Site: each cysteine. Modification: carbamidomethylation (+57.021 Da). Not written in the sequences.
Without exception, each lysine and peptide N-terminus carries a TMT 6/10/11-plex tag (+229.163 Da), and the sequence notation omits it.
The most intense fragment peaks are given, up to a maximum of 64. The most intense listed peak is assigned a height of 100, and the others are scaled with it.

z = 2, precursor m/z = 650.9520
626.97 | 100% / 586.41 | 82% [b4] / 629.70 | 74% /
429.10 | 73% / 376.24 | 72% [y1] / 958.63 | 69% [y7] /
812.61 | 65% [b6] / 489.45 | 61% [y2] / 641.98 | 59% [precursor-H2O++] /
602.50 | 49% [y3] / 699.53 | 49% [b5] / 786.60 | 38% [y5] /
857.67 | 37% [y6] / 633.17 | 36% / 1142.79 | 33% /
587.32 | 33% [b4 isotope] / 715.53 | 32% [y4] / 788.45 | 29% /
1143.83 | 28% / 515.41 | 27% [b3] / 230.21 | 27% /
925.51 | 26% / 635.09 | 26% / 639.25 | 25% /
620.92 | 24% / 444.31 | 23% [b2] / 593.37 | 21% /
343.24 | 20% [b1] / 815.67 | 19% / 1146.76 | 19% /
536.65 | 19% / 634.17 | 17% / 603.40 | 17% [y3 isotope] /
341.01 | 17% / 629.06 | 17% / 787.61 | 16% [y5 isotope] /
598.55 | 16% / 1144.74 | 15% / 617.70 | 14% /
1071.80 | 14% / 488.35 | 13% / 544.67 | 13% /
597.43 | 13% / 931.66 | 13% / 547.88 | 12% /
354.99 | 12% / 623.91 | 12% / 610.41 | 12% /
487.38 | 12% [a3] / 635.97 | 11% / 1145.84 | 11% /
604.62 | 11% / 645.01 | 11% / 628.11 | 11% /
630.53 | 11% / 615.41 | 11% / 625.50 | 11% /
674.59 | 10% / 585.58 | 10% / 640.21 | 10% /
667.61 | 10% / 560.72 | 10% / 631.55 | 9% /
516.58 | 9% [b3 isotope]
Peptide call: LTAALILK (confidence 99%)
Mods: only the fixed ones; Elemental formula: C56[13C]8H115N11[15N]2O14; Precursor error: -0.1 ppm; Intensity explained: 45%; Cleavages seen: 7 of 7; Residues the ladder does not order: none

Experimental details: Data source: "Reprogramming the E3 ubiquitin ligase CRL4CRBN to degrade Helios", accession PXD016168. The sample originates from Homo sapiens. Experimental condition: run type: fraction series; strain: Jurkat; material: cells; health: T-cell acute lymphoblastic leukemia cell line; time: 4 hours; tmt channels: vehicle (DMSO) x3, ALV1 1 µM, ALV2 1 µM; fraction: 8. The protein sample was treated with trypsin for digestion. Instrument and fragmentation method: Orbitrap Fusion Lumos, CID. Low-resolution MS/MS; allow 0.5 m/z on fragment masses.